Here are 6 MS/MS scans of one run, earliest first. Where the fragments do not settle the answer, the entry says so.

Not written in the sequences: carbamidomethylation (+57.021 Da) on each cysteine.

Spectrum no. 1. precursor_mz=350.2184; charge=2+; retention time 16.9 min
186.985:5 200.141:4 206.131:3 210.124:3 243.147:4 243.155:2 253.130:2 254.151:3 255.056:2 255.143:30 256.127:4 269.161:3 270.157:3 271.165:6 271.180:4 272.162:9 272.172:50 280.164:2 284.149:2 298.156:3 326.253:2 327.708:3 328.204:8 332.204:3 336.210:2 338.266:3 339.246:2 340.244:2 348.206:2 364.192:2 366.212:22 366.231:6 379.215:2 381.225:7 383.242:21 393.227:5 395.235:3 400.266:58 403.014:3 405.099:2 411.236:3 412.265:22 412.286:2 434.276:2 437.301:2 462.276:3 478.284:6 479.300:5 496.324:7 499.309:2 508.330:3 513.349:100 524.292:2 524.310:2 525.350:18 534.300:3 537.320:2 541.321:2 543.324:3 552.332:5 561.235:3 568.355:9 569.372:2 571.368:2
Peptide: no peptide assigned

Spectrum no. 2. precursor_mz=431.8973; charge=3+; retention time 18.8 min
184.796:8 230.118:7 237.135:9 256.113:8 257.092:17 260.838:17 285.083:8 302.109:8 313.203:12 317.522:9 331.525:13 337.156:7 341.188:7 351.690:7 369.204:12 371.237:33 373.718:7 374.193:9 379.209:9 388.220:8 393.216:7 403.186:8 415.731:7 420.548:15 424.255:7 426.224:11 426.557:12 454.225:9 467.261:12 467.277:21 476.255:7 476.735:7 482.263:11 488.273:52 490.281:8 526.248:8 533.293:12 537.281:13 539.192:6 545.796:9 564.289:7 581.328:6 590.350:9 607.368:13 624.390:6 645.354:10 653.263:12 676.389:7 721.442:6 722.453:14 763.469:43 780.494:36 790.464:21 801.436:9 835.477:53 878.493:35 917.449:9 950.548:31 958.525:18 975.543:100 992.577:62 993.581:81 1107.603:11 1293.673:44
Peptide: WDPDRPRPVR
Confidence: moderate
Fragment assignments: 302.11 (b2), 331.53 (y8^3), 371.24 (y3), 426.22 (p-NH3^3), 426.56 (p-NH3^3 M+1), 488.27 (y8-NH3^2), 545.80 (y9-NH3^2), 607.37 (y5-NH3), 624.39 (y5), 653.26 (b5-NH3), 763.47 (y6-NH3), 780.49 (y6), 878.49 (y7-NH3), 975.54 (y8-NH3), 992.58 (y8), 1107.60 (y9), 1293.67 (p)

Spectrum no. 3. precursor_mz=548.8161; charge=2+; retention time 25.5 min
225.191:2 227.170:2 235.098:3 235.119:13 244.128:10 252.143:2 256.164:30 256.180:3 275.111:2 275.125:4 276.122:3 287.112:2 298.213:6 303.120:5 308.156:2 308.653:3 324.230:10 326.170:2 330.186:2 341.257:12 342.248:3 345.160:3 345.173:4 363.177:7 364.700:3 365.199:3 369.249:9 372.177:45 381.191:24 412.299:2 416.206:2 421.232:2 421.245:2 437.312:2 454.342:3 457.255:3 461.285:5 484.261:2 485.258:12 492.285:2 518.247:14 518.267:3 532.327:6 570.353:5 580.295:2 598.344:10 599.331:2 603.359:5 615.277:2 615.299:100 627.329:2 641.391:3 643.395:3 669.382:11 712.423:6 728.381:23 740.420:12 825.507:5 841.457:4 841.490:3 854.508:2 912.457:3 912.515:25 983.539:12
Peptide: unknown

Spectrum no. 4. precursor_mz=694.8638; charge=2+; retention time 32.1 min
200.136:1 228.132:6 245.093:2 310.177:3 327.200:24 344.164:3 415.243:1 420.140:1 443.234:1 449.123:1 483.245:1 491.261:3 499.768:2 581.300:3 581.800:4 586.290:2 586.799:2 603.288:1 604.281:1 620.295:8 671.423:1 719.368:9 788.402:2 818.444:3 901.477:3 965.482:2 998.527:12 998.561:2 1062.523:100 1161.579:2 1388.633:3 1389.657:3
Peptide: unidentified

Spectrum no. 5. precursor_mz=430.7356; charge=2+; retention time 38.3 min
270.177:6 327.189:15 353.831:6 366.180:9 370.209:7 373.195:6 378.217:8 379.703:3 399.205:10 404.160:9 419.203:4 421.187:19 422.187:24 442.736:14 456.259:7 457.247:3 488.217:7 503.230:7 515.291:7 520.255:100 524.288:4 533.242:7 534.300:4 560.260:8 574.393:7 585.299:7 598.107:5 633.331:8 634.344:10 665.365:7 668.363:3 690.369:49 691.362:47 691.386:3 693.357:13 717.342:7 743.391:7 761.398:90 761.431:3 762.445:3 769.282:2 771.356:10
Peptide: no peptide assigned

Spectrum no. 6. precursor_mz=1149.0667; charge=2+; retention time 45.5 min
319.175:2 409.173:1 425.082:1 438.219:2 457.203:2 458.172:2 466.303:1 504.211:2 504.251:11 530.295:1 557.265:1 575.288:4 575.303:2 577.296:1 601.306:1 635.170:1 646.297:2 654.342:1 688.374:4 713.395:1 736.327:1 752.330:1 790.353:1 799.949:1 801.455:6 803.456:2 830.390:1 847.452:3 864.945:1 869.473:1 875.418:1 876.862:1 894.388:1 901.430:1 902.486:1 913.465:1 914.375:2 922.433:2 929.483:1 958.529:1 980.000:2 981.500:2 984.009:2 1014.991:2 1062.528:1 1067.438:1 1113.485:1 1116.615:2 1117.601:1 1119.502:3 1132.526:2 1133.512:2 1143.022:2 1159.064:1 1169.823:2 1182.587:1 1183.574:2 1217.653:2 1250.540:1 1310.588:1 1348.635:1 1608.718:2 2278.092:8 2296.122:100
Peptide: unknown

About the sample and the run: This one is from Caulobacter vibrioides NA1000. Digested with trypsin. Data were collected on timsTOF Pro.